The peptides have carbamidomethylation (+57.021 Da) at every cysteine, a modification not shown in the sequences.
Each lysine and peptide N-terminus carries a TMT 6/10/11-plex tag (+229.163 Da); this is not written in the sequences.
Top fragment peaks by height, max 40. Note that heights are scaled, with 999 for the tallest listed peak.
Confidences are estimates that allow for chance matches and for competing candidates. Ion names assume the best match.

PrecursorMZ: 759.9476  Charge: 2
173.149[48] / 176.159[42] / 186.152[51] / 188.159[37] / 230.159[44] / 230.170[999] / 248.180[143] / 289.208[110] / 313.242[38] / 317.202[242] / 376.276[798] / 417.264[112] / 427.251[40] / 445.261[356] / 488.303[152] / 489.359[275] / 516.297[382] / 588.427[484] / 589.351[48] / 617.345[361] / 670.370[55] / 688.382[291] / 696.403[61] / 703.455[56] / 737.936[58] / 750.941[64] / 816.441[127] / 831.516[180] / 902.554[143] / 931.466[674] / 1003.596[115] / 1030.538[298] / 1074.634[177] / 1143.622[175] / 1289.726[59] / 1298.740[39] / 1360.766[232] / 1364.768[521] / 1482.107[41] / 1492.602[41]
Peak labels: 376.276 y1 +K | 489.359 y2 +I | 588.427 y3 +V | 703.455 y4 +D | 831.516 y6 +AG | 902.554 y7 +A | 1003.596 y8 +T | 1074.634 y9 +A | 317.202 b1 +S | 445.261 b2 +Q | 516.297 b3 +A | 617.345 b4 +T | 688.382 b5 +A | 816.441 b7 +AG | 931.466 b8 +D | 1030.538 b9 +V | 1143.622 b10 +I | 427.251 b2-H2O | 670.370 b5-H2O | 289.208 a1 | 417.264 a2 | 488.303 a3 | 589.351 a4 | 750.941 precursor-H2O++ | 230.170 tag ion
Peptide matches:
  SQATAAGDVIK [99%]
Mods: only the fixed ones | Explained intensity: 82% | Backbone bonds with an ion: 9 of 10 | Organism: Homo sapiens | Specificity: one end was not made by the enzyme

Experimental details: The sample analysed here came from Homo sapiens. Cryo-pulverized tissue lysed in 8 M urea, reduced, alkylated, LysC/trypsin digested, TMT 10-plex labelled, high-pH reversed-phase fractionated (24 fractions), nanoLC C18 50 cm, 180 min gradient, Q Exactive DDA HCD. Sample conditions: material: lung tissue; clinical group: never-smoker lung adenocarcinoma without EGFR or ALK alteration; extract: tryptic peptides, high-pH reversed-phase fraction, global proteome; fraction: 11. Proteolytic enzyme: trypsin. Acquisition: HCD on Q Exactive.